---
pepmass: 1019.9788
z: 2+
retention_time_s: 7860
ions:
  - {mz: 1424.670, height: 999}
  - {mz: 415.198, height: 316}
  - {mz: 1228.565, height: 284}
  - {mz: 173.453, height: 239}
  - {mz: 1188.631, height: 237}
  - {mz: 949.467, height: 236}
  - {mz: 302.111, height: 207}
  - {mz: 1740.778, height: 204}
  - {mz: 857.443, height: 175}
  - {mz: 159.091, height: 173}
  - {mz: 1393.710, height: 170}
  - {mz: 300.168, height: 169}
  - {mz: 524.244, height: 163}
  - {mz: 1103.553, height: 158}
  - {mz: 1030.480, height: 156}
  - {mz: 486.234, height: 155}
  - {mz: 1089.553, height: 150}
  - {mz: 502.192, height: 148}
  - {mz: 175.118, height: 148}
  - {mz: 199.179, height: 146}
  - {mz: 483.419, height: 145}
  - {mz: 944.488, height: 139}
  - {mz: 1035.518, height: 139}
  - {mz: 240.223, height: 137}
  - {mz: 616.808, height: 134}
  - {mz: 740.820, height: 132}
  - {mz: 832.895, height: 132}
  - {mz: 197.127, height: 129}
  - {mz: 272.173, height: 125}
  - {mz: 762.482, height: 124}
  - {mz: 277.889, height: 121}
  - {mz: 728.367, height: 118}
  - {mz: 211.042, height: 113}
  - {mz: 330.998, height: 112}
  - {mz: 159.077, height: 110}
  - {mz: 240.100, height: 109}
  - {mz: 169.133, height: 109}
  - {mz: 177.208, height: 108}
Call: IWDAEPVNTFNLDSFDR
How sure: highly likely, 90%
Mods: none
Chemical formula: C92H131N23O30
Calculated mass: 2037.9432 Da
Matched intensity: 39%
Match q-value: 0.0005
Assignments:
- y12, 1424.670
- b3, 415.198
- y10, 1228.565
- imm(W), 159.091
- b2, 300.168
- y4, 524.244
- b4, 486.234
- int WDAE, 502.192
- y1, 175.118
- a2, 272.173

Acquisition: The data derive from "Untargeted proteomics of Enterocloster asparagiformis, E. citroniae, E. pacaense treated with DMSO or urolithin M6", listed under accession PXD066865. Sample conditions: material: cell lysate; treatment: vehicle (DMSO); time: 4 h. The digestion used trypsin. Tandem mass spectra were obtained on Orbitrap Fusion.